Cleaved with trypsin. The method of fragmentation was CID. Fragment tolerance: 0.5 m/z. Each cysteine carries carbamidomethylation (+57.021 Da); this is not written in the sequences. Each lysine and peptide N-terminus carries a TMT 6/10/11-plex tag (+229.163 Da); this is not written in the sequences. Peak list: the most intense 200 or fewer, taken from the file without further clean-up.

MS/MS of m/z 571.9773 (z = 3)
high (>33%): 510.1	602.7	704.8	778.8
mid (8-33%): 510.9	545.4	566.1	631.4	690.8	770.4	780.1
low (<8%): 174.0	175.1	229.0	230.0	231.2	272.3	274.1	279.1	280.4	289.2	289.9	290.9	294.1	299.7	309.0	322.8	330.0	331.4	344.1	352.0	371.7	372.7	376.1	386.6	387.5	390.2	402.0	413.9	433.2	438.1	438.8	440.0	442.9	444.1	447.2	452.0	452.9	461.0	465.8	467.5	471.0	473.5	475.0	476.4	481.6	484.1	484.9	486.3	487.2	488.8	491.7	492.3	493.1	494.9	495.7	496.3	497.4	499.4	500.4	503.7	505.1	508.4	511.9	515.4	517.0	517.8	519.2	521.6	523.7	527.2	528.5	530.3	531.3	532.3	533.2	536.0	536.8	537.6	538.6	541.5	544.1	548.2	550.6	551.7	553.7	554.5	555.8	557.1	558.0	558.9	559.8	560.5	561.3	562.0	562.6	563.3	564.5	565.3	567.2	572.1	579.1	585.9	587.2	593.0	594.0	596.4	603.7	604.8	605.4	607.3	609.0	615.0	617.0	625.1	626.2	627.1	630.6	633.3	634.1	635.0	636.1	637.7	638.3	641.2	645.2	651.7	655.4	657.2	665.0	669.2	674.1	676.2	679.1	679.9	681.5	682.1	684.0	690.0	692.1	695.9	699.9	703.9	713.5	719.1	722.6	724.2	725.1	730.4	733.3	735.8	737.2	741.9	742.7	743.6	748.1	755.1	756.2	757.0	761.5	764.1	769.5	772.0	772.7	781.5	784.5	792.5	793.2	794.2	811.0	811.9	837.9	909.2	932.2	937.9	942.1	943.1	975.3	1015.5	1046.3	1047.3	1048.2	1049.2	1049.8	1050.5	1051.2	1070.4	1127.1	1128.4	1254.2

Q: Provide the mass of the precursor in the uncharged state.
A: Applying (m/z − 1.00728) × 3 yields 1712.910 Da.

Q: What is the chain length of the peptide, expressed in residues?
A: Residues: 11.

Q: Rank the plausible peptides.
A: KGQMSVDGFMR - confident, 99%

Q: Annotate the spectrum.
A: 386.6 b3++, 452.0 b4++, 495.7 b5++, 510.1 y4, 510.9 y4 13C, 545.4 b6++, 566.1 precursor-H2O+++, 602.7 b7++, 625.1 y5, 626.2 y5 13C, 631.4 b8++, 704.8 b9++, 770.4 b10++, 942.1 y8, 943.1 y8 13C